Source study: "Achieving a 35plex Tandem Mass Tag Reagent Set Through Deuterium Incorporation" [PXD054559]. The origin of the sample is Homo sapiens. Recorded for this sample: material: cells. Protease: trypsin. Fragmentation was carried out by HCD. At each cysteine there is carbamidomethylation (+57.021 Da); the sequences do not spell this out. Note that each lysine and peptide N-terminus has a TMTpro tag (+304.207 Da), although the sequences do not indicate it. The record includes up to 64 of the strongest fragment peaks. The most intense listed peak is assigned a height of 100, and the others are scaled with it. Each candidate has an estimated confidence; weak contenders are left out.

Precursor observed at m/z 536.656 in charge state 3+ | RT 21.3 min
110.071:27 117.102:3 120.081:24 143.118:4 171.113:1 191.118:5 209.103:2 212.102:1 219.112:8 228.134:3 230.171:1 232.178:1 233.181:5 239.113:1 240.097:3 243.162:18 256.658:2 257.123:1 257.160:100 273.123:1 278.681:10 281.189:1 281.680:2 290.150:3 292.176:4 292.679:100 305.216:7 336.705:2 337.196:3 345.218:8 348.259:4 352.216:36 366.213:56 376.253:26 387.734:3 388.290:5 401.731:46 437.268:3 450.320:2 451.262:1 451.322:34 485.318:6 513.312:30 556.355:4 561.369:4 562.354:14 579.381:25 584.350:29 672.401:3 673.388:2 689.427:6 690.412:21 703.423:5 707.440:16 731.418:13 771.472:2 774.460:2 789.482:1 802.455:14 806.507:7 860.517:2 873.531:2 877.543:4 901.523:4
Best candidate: AHAFAVQQK
Probability correct: 99%
Modifications: only the fixed ones; Backbone bonds with an ion: 8 of 8; Neutral mass: 1606.946 Da; Order taken from the database: none
Peak identities:
- immonium H, 110.071
- immonium F, 120.081
- internal-AV-CO, 143.118
- internal-AV, 171.113
- internal-AF-CO, 191.118
- internal-HA, 209.103
- internal-AF, 219.112
- internal-VQ, 228.134
- internal-QQ, 257.123
- b2++, 257.160
- y2-NH3++, 281.680
- internal-AFA, 290.150
- b3++, 292.679
- tag ion, 305.216
- a1, 348.259
- b4++, 366.213
- b1, 376.253
- b5++, 401.731
- b6++, 451.262
- y1, 451.322
- a2, 485.318
- b2, 513.312
- a3, 556.355
- y2-H2O, 561.369
- y2-NH3, 562.354
- y2, 579.381
- b3, 584.350
- y3-H2O, 689.427
- y3-NH3, 690.412
- a4, 703.423
- y3, 707.440
- b4, 731.418
- a5, 774.460
- y4-NH3, 789.482
- b5, 802.455
- y4, 806.507
- y5-NH3, 860.517
- a6, 873.531
- y5, 877.543
- b6, 901.523